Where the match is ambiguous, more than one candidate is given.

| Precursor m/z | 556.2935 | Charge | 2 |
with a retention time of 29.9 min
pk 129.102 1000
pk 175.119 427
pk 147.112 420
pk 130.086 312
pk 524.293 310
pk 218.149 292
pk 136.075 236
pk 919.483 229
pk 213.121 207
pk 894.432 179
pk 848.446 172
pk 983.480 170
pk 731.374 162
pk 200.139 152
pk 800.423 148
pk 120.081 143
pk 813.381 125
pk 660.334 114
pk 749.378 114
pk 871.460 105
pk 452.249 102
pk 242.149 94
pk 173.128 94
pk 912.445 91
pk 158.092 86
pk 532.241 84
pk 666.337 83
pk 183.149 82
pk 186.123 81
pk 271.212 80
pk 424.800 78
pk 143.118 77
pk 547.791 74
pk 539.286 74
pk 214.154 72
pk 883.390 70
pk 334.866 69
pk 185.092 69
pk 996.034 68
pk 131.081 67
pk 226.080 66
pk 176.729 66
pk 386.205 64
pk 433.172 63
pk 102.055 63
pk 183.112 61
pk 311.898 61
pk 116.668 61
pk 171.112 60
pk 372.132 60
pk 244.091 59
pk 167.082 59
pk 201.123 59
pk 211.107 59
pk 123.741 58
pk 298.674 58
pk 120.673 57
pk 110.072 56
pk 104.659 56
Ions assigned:
y1-H2O+	129.102
y1-NH3+	130.086
imm Y	136.075
y1+	147.112
b2-NH3+	183.112
b2+	200.139
y2-NH3+	201.123
y2+	218.149
a3+	271.212
M(ox)VDA internal	433.172
y4+	452.249
parent-CH4SO++	524.293
b6+	660.334
y6+	666.337
b7+	731.374
y7-CH4SO+	749.378
y7+	813.381
y8-CH4SO+	848.446
b8+	894.432
y8+	912.445
y9-CH4SO+	919.483
y9+	983.480
Candidate: KAVM(ox)VDAYAK
Confidence in the match: 99%
PTMs: oxidation on M4 | Chemical formula: C49H82N12O15S | Intensity explained: 58% | Bond coverage: 8 of 9 | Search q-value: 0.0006

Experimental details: Protease for the digest: trypsin. The mass spectrometer was Q Exactive HF.